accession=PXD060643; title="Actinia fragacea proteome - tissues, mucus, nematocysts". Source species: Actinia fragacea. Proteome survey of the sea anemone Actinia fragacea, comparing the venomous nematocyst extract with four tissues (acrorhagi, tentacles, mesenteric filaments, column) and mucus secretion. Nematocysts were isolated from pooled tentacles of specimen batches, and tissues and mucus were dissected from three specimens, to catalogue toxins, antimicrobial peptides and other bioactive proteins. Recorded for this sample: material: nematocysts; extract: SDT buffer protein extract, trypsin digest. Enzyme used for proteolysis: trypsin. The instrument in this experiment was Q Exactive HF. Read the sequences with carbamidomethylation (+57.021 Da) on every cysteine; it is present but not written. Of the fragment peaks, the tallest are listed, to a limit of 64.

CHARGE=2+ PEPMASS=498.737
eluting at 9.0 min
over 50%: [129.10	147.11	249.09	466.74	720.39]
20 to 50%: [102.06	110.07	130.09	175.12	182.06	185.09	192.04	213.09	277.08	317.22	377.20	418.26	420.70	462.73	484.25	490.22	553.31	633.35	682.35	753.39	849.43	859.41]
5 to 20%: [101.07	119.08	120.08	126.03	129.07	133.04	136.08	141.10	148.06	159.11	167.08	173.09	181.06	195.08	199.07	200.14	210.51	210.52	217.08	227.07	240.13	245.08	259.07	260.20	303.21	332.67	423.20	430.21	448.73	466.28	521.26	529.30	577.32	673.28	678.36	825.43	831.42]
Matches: {"M[Oxidation]ESSQTGIK": "confident, 99%"}
Modified residues: oxidation on M1 | Formula: C39H69N11O17S | Calculated mass: 995.4594 Da | Explained intensity: 48% | Cleavages seen: 7 of 8 | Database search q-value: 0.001 | Precursor neutral mass: 995.459 Da | Residues whose order the peaks leave open: S4-Q5
Interpreted peaks: 101.07 = imm(Q); 102.06 = imm(E); 129.10 = y1-H2O; 130.09 = y1-NH3; 147.11 = y1; 213.09 = b2-CH4SO; 249.09 = a2; 259.07 = b2-H2O; 260.20 = y2; 277.08 = b2; 317.22 = y3; 418.26 = y4; 466.74 = p-CH4SO++; 490.22 = p-NH3++; 529.30 = y5-NH3; 633.35 = y6; 673.28 = b7-CH4SO; 720.39 = y7; 831.42 = y8-H2O; 849.43 = y8